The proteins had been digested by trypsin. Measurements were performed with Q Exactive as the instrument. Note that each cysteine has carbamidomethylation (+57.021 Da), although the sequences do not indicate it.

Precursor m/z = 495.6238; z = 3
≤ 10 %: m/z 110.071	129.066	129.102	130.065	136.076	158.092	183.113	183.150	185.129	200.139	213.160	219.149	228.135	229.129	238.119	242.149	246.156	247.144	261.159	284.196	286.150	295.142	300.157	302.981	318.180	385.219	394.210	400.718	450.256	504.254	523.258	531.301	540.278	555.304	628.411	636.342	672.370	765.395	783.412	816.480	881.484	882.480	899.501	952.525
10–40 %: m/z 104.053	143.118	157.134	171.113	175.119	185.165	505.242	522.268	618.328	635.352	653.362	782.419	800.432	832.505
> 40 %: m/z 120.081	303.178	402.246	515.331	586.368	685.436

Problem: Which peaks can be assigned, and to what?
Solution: 175.119 = y1; 246.156 = y2; 303.178 = y3; 402.246 = y4; 515.331 = y5; 586.368 = y6; 685.436 = y7; 832.505 = y8; 228.135 = b2; 540.278 = b6; 653.362 = b7; 800.432 = b8; 899.501 = b9; 158.092 = y1-NH3; 229.129 = y2-NH3; 286.150 = y3-NH3; 385.219 = y4-NH3; 522.268 = b6-H2O; 635.352 = b7-H2O; 636.342 = b7-NH3; 782.419 = b8-H2O; 783.412 = b8-NH3; 881.484 = b9-H2O; 882.480 = b9-NH3; 952.525 = b10-H2O; 200.139 = a2; 129.066 = int(GA); 143.118 = int(VA-CO); 157.134 = int(AL-CO); 171.113 = int(VA); 185.129 = int(AL); 185.165 = int(LV-CO); 213.160 = int(LV); 219.149 = int(FV-CO); 247.144 = int(FV); 261.159 = int(LF); 284.196 = int(VAL); 318.180 = int(FVA); 120.081 = immonium F

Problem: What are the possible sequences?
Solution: QVGPGTLFVALVGAR
Match probability: 0.99